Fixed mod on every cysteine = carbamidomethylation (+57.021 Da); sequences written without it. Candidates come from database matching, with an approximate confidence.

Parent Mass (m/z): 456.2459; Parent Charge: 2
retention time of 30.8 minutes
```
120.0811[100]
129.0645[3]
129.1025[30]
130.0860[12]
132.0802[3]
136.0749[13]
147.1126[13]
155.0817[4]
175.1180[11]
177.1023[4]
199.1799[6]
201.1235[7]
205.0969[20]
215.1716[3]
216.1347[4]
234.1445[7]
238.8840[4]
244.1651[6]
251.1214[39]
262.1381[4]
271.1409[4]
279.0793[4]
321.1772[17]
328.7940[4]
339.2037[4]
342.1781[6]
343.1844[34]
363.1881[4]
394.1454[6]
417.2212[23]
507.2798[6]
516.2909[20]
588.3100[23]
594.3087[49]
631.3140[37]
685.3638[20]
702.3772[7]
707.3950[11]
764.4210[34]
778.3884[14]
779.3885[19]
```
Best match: FGISSVSSK, 99%
PTMs: none
Calculated mass: 910.4760 Da
Error: +1.4 ppm
Intensity explained: 49%
Backbone bonds with an ion: 7 of 8
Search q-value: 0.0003
Residues the ladder does not order: S5-V6
Labelled peaks:
```
120.0811[100] (imm F)
129.0645[3] (n/a)
129.1025[30] (y1-H2O)
130.0860[12] (y1-NH3)
132.0802[3] (n/a)
136.0749[13] (n/a)
147.1126[13] (y1)
155.0817[4] (n/a)
175.1180[11] (n/a)
177.1023[4] (a2)
199.1799[6] (n/a)
201.1235[7] (int. IS)
205.0969[20] (b2)
215.1716[3] (n/a)
216.1347[4] (y2-H2O)
234.1445[7] (y2)
238.8840[4] (n/a)
244.1651[6] (n/a)
251.1214[39] (n/a)
262.1381[4] (n/a)
271.1409[4] (n/a)
279.0793[4] (n/a)
321.1772[17] (y3)
328.7940[4] (n/a)
339.2037[4] (n/a)
342.1781[6] (n/a)
343.1844[34] (n/a)
363.1881[4] (n/a)
394.1454[6] (n/a)
417.2212[23] (n/a)
507.2798[6] (y5)
516.2909[20] (n/a)
588.3100[23] (n/a)
594.3087[49] (y6)
631.3140[37] (n/a)
685.3638[20] (n/a)
702.3772[7] (n/a)
707.3950[11] (y7)
764.4210[34] (y8)
778.3884[14] (n/a)
779.3885[19] (n/a)
```
Probably co-isolated: MFDVGGQR (2+), giving y1 175.1180, b3 394.1454, y4 417.2212, y5 516.2909, y6 631.3140, y7 778.3884

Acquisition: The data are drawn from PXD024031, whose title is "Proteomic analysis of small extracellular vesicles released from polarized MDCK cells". Sample organism: Canis lupus familiaris. The study asks whether polarized epithelial cells release distinct types of small extracellular vesicles from their apical and basolateral sides. Small extracellular vesicles were isolated from the conditioned media of polarized MDCK cells grown on culture inserts and analysed by shotgun proteomics. Sample conditions: strain: MDCK; material: small extracellular vesicles (100,000 g pellet) from conditioned medium; medium: culture medium without fetal bovine serum. The protease used was trypsin. The instrument used was Q Exactive.